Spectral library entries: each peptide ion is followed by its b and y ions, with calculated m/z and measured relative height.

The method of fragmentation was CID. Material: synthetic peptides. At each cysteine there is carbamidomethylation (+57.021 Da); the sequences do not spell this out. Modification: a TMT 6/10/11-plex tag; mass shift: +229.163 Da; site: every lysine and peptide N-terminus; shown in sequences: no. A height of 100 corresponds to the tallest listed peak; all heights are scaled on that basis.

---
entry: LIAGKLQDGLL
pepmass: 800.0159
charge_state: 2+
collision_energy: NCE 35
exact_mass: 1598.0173
data:
- [343.254, 5, "b1"]
- [456.338, 4, "b2"]
- [471.331, 2, "b5++"]
- [527.375, 5, "b3"]
- [572.350, 1, "y9++"]
- [591.902, 14, "b7++"]
- [628.892, 1, "y10++"]
- [649.416, 100, "b8++"]
- [658.377, 2, "y6"]
- [677.927, 11, "b9++"]
- [734.469, 27, "b10++"]
- [941.655, 2, "b5"]
- [1054.739, 2, "b6"]
- [1072.656, 3, "y8"]
- [1143.693, 5, "y9"]
- [1182.797, 1, "b7"]
- [1256.778, 3, "y10"]

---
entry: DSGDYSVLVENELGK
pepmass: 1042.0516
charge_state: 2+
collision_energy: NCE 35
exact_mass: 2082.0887
data:
- [345.197, 10, "b1"]
- [376.276, 7, "y1"]
- [432.229, 6, "b2"]
- [433.297, 23, "y2"]
- [489.251, 5, "b3"]
- [546.381, 22, "y3"]
- [604.278, 100, "b4"]
- [675.424, 11, "y4"]
- [767.341, 20, "b5"]
- [789.467, 37, "y5"]
- [826.441, 6, "y13++"]
- [854.373, 36, "b6"]
- [918.509, 51, "y6"]
- [953.441, 41, "b7"]
- [1017.578, 40, "y7"]
- [1066.525, 46, "b8"]
- [1130.662, 54, "y8"]
- [1165.594, 39, "b9"]
- [1229.730, 17, "y9"]
- [1294.636, 23, "b10"]
- [1316.762, 22, "y10"]
- [1408.679, 7, "b11"]
- [1479.826, 63, "y11"]
- [1537.722, 16, "b12"]
- [1594.853, 3, "y12"]
- [1650.806, 9, "b13"]
- [1651.874, 11, "y13"]
- [1707.828, 4, "b14"]
- [1738.906, 12, "y14"]

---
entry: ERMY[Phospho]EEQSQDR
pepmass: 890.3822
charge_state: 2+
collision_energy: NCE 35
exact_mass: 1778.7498
data:
- [290.146, 6, "y2"]
- [359.213, 17, "b1"]
- [418.204, 8, "y3"]
- [505.237, 22, "y4"]
- [509.717, 2, "b5++"]
- [515.314, 26, "b2"]
- [574.238, 2, "b6++"]
- [633.295, 55, "y5"]
- [638.268, 9, "b7++"]
- [646.354, 15, "b3"]
- [711.279, 23, "y10++"]
- [762.338, 56, "y6"]
- [803.326, 88, "b10++"]
- [1018.427, 41, "b5"]
- [1134.410, 14, "y8"]
- [1147.469, 56, "b6"]
- [1265.450, 22, "y9"]
- [1275.528, 21, "b7"]
- [1421.552, 10, "y10"]
- [1490.618, 6, "b9"]
- [1605.645, 100, "b10"]

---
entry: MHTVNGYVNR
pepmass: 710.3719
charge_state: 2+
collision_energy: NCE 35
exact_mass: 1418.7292
data:
- [289.162, 3, "y2"]
- [361.211, 54, "b1"]
- [361.683, 8, "y6++"]
- [388.230, 8, "y3"]
- [435.229, 24, "b6++"]
- [498.270, 32, "b2"]
- [516.760, 32, "b7++"]
- [530.270, 16, "y9++"]
- [551.294, 11, "y4"]
- [566.295, 8, "b8++"]
- [599.317, 22, "b3"]
- [608.315, 27, "y5"]
- [623.316, 19, "b9++"]
- [698.386, 27, "b4"]
- [722.358, 30, "y6"]
- [812.429, 19, "b5"]
- [821.426, 43, "y7"]
- [869.450, 19, "b6"]
- [922.474, 78, "y8"]
- [1032.513, 27, "b7"]
- [1059.533, 100, "y9"]
- [1131.582, 16, "b8"]
- [1245.625, 30, "b9"]

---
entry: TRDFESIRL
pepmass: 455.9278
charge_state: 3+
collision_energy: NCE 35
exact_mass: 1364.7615
data:
- [244.163, 17, "b2++"]
- [301.677, 100, "b3++"]
- [375.211, 33, "b4++"]
- [439.732, 33, "b5++"]
- [440.232, 33, "y7++"]
- [483.248, 33, "b6++"]
- [488.319, 83, "y4"]
- [539.790, 33, "b7++"]
- [617.362, 33, "y5"]
- [764.430, 33, "y6"]

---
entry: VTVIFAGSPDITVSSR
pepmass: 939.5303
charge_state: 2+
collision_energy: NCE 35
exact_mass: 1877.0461
data:
- [329.239, 20, "b1"]
- [349.183, 4, "y3"]
- [430.286, 50, "b2"]
- [448.251, 2, "y4"]
- [481.251, 5, "y9++"]
- [509.762, 7, "y10++"]
- [529.355, 45, "b3"]
- [545.280, 11, "y11++"]
- [549.299, 18, "y5"]
- [618.815, 7, "y12++"]
- [642.439, 54, "b4"]
- [662.383, 68, "y6"]
- [675.357, 16, "y13++"]
- [724.891, 5, "y14++"]
- [775.415, 9, "y15++"]
- [777.410, 14, "y7"]
- [789.507, 50, "b5"]
- [860.544, 77, "b6"]
- [874.463, 38, "y8"]
- [917.566, 100, "b7"]
- [961.495, 9, "y9"]
- [1004.598, 23, "b8"]
- [1018.516, 43, "y10"]
- [1089.553, 43, "y11"]
- [1101.651, 7, "b9"]
- [1216.677, 34, "b10"]
- [1236.622, 71, "y12"]
- [1329.762, 11, "b11"]
- [1349.706, 41, "y13"]
- [1430.809, 9, "b12"]
- [1448.774, 20, "y14"]
- [1529.878, 4, "b13"]
- [1549.822, 25, "y15"]
- [1703.942, 12, "b15"]

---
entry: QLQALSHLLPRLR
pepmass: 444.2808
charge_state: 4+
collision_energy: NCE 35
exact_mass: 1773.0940
data:
- [175.119, 4, "y1"]
- [222.656, 6, "y3++"]
- [256.513, 1, "y6+++"]
- [271.182, 1, "y4++"]
- [288.203, 2, "y2"]
- [302.199, 13, "y7+++"]
- [327.724, 5, "y5++"]
- [331.210, 24, "y8+++"]
- [358.229, 34, "b1"]
- [368.905, 21, "y9+++"]
- [384.266, 18, "y6++"]
- [452.796, 33, "y7++"]
- [471.313, 40, "b2"]
- [472.965, 3, "y12+++"]
- [496.312, 95, "y8++"]
- [504.295, 3, "b7++"]
- [534.001, 2, "b12+++"]
- [541.357, 4, "y4"]
- [552.854, 88, "y9++"]
- [560.837, 3, "b8++"]
- [588.372, 100, "y10++"]
- [599.371, 21, "b3"]
- [617.379, 2, "b9++"]
- [652.401, 13, "y11++"]
- [654.441, 4, "y5"]
- [670.409, 31, "b4"]
- [767.525, 2, "y6"]
- [783.493, 2, "b5"]

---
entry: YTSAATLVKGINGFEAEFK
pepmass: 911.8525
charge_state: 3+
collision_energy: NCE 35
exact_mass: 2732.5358
data:
- [376.276, 35, "y1"]
- [393.234, 15, "b1"]
- [494.281, 10, "b2"]
- [523.344, 43, "y2"]
- [528.782, 3, "y7++"]
- [581.313, 15, "b3"]
- [642.345, 5, "y9++"]
- [652.387, 35, "y3"]
- [697.426, 93, "b9++"]
- [723.424, 80, "y4"]
- [725.937, 58, "b10++"]
- [782.479, 70, "b11++"]
- [824.435, 30, "b6"]
- [839.501, 87, "b12++"]
- [849.485, 47, "y11++"]
- [852.466, 37, "y5"]
- [868.011, 32, "b13++"]
- [899.019, 53, "y12++"]
- [937.519, 20, "b7"]
- [941.546, 28, "b14++"]
- [955.561, 20, "y13++"]
- [999.535, 17, "y6"]
- [1006.085, 100, "y14++"]
- [1036.588, 33, "b8"]
- [1041.585, 57, "b16++"]
- [1056.556, 38, "y7"]
- [1077.122, 25, "y16++"]
- [1106.107, 77, "b17++"]
- [1120.638, 23, "y17++"]
- [1170.599, 87, "y8"]
- [1171.162, 55, "y18++"]
- [1179.641, 33, "b18++"]
- [1283.683, 12, "y9"]
- [1340.705, 45, "y10"]
- [1393.846, 7, "b9"]
- [1563.951, 5, "b11"]
- [1677.994, 3, "b12"]
- [1697.963, 8, "y11"]
- [1797.031, 3, "y12"]
- [1882.084, 2, "b14"]
- [1910.115, 2, "y13"]

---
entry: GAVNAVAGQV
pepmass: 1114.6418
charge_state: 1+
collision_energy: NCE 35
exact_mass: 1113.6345
data:
- [358.229, 14, "b2"]
- [457.297, 28, "b3"]
- [544.309, 4, "y6"]
- [571.340, 58, "b4"]
- [642.377, 87, "b5"]
- [741.446, 100, "b6"]
- [812.483, 63, "b7"]
- [869.504, 25, "b8"]
- [997.563, 28, "b9"]

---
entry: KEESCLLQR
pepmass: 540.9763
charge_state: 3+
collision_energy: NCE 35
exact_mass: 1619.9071
data:
- [175.119, 13, "y1"]
- [294.218, 9, "b1++"]
- [303.178, 3, "y2"]
- [345.192, 21, "y5++"]
- [358.739, 23, "b2++"]
- [416.262, 4, "y3"]
- [423.260, 22, "b3++"]
- [453.229, 6, "y7++"]
- [466.776, 13, "b4++"]
- [517.750, 2, "y8++"]
- [529.346, 9, "y4"]
- [546.792, 45, "b5++"]
- [587.428, 2, "b1"]
- [603.334, 100, "b6++"]
- [659.876, 79, "b7++"]
- [689.376, 6, "y5"]
- [716.471, 4, "b2"]
- [723.905, 76, "b8++"]
- [776.408, 17, "y6"]
- [905.451, 9, "y7"]
- [1034.494, 5, "y8"]
- [1318.744, 1, "b7"]

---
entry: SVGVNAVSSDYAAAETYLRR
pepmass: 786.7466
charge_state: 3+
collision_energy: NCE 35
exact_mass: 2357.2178
data:
- [317.202, 10, "b1"]
- [331.220, 10, "y2"]
- [354.711, 10, "y5++"]
- [416.271, 15, "b2"]
- [419.233, 5, "y6++"]
- [444.304, 10, "y3"]
- [454.751, 5, "y7++"]
- [473.292, 30, "b3"]
- [490.270, 20, "y8++"]
- [525.788, 10, "y9++"]
- [572.361, 30, "b4"]
- [607.367, 100, "y4"]
- [664.833, 20, "y11++"]
- [686.403, 80, "b5"]
- [708.415, 25, "y5"]
- [751.865, 65, "y13++"]
- [757.441, 90, "b6"]
- [801.400, 15, "y14++"]
- [836.918, 10, "y15++"]
- [837.458, 20, "y6"]
- [856.509, 50, "b7"]
- [893.940, 30, "y16++"]
- [908.495, 20, "y7"]
- [943.541, 25, "b8"]
- [971.984, 40, "y18++"]
- [979.532, 25, "y8"]
- [1021.519, 25, "y19++"]
- [1030.573, 15, "b9"]
- [1050.569, 10, "y9"]
- [1092.560, 65, "b19++"]
- [1145.600, 60, "b10"]
- [1213.632, 10, "y10"]
- [1379.700, 5, "b12"]
- [1415.691, 15, "y12"]

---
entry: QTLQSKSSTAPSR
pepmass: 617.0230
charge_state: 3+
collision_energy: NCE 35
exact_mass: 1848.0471
data:
- [175.119, 3, "y1"]
- [358.229, 14, "b1"]
- [359.204, 13, "y3"]
- [430.241, 7, "y4"]
- [459.276, 12, "b2"]
- [531.289, 11, "y5"]
- [572.361, 35, "b3"]
- [575.325, 16, "y9++"]
- [639.354, 12, "y10++"]
- [659.890, 17, "b8++"]
- [695.896, 29, "y11++"]
- [700.419, 11, "b4"]
- [705.353, 13, "y7"]
- [710.414, 40, "b9++"]
- [746.420, 100, "y12++"]
- [787.451, 6, "b5"]
- [794.459, 4, "b11++"]
- [837.975, 44, "b12++"]
- [1062.610, 2, "y8"]
- [1149.642, 3, "y9"]

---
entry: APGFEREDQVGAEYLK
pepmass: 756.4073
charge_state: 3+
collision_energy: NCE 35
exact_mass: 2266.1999
data:
- [301.207, 14, "b1"]
- [376.276, 14, "y1"]
- [444.250, 4, "b6++"]
- [455.282, 2, "b3"]
- [489.360, 10, "y2"]
- [508.772, 4, "b7++"]
- [566.285, 100, "b8++"]
- [602.350, 5, "b4"]
- [626.343, 1, "y9++"]
- [630.315, 6, "b9++"]
- [652.423, 17, "y3"]
- [679.849, 7, "b10++"]
- [690.864, 2, "y10++"]
- [708.359, 6, "b11++"]
- [731.393, 12, "b5"]
- [743.878, 10, "b12++"]
- [768.915, 5, "y11++"]
- [781.466, 8, "y4"]
- [808.399, 21, "b13++"]
- [833.436, 2, "y12++"]
- [852.503, 5, "y5"]
- [889.931, 14, "b14++"]
- [906.970, 3, "y13++"]
- [909.524, 15, "y6"]
- [935.481, 3, "y14++"]
- [946.473, 10, "b15++"]
- [984.007, 92, "y15++"]
- [1008.593, 6, "y7"]
- [1131.563, 3, "b8"]
- [1136.651, 27, "y8"]
- [1251.678, 2, "y9"]
- [1358.690, 2, "b10"]
- [1380.721, 1, "y10"]

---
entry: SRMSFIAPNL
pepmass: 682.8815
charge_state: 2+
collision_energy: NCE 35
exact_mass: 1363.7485
data:
- [246.145, 3, "y2"]
- [343.198, 20, "y3"]
- [414.235, 5, "y4"]
- [419.726, 2, "b5++"]
- [473.303, 2, "b2"]
- [476.268, 11, "b6++"]
- [511.786, 24, "b7++"]
- [524.784, 3, "y9++"]
- [560.313, 15, "b8++"]
- [604.344, 9, "b3"]
- [617.334, 100, "b9++"]
- [838.444, 5, "b5"]
- [951.528, 15, "b6"]
- [1022.565, 58, "b7"]